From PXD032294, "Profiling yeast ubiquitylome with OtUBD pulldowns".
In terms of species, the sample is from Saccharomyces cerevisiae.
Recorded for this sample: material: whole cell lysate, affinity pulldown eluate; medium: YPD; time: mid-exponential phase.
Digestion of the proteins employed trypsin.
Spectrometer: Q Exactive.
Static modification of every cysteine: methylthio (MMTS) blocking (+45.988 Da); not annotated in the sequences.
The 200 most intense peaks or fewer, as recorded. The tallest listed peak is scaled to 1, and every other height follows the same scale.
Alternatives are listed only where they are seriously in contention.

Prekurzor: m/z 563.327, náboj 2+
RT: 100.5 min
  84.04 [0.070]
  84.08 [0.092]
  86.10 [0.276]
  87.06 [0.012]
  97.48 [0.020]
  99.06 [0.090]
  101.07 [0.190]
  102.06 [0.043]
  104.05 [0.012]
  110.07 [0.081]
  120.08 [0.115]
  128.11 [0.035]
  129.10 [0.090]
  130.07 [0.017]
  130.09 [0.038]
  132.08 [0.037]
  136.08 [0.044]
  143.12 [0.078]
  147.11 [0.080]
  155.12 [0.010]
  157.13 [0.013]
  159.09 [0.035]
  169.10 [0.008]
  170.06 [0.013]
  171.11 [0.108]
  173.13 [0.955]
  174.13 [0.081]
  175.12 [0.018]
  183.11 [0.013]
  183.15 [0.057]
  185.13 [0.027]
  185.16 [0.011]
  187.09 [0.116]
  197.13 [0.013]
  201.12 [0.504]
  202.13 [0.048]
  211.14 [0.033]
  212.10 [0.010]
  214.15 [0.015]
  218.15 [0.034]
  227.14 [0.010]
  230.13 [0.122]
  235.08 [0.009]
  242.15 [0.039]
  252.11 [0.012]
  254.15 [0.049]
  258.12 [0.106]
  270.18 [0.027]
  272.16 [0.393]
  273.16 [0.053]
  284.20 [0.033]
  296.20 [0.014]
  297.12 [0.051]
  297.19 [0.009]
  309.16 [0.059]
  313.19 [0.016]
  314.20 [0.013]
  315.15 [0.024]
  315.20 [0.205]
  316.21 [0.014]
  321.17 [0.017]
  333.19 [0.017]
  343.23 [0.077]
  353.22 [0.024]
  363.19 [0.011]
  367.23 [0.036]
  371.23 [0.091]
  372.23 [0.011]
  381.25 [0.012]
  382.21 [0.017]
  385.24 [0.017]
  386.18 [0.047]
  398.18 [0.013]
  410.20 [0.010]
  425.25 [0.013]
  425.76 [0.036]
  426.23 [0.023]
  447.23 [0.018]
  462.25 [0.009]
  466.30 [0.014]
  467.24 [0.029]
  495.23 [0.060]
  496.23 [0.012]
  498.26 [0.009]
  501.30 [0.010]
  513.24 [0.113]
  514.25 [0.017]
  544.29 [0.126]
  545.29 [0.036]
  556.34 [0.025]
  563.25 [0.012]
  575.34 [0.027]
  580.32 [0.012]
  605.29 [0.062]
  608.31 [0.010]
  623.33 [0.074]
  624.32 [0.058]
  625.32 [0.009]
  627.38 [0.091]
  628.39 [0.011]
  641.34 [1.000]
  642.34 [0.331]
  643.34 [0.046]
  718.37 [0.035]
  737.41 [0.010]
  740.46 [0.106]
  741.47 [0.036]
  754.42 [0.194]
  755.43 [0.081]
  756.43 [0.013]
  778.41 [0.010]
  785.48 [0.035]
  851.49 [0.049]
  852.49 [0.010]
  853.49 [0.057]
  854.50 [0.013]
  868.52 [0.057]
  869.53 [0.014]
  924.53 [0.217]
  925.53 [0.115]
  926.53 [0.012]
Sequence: AWQIALQPAK 90%
Formula: C53H84N14O13
Matched intensity: 28%
Bonds covered: 7 of 9
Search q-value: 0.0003
Protein: ER membrane protein complex subunit 4 (EMC4, P53073)
Position in protein: 73-82
Residues the ladder does not order: A1-W2, L6-Q7
Annotation:
ion	m/z
imm Q-NH3	84.04
imm K-NH3	84.08
imm L/I	86.10
imm Q	101.07
y(1)-H2O	129.10
y(1)-NH3	130.09
y(1)	147.11
imm W	159.09
y(2)-NH3	201.12
y(2)-NH3 iso1	202.13
y(2)	218.15
a(2)	230.13
b(2)	258.12
y(3)-H2O	297.19
int(QIA)	313.19
y(3)	315.20
y(3) iso1	316.21
b(3)	386.18
y(4)-H2O	425.25
y(5)	556.34
y(6)	627.38
y(6) iso1	628.39
y(7)	740.46
y(7) iso1	741.47
y(8)-NH3	851.49
y(8)-NH3 iso1	852.49
y(8)	868.52
y(8) iso1	869.53